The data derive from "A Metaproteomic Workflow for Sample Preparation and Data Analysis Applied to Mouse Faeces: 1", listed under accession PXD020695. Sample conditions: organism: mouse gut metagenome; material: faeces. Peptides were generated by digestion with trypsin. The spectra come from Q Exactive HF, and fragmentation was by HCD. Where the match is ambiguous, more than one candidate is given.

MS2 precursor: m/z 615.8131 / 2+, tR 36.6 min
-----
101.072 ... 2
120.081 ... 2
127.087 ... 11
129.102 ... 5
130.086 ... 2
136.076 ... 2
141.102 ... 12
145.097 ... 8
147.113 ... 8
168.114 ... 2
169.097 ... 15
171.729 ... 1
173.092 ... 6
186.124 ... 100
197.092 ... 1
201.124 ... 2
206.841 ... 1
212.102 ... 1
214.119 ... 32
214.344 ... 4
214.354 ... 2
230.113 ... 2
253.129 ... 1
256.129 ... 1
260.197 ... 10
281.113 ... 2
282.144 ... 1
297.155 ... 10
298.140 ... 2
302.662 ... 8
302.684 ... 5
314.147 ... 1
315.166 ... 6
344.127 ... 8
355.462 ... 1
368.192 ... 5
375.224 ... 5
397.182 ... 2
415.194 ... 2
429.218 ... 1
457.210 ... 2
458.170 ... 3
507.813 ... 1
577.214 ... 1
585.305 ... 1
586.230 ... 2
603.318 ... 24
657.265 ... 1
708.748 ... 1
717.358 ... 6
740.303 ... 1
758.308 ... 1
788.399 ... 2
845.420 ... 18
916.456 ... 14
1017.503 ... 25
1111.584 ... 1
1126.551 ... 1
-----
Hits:
1. NVTAGANPMDLK, probability 99%
Mods: none
Chemical formula: C51H87N15O18S
Calculated mass: 1229.6074 Da
Precursor mass error: +3.4 ppm
Bonds covered: 9 of 11
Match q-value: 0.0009
Peaks accounted for:
mz,ion
129.10,y1-H2O
130.09,y1-NH3
145.10,int. TA-CO
147.11,y1
173.09,int. TA
186.12,a2
197.09,b2-NH3
201.12,int. VT
212.10,int. NP
214.12,b2
230.11,int. TAG
260.20,y2
297.16,b3-H2O
298.14,b3-NH3
314.15,int. AGAN
315.17,b3
344.13,int. PMD
368.19,b4-H2O
375.22,y3
457.21,int. PMDL
458.17,int. NPMD
585.31,y5-H2O
603.32,y5
717.36,y6
788.40,y7
845.42,y8
916.46,y9
1017.50,y10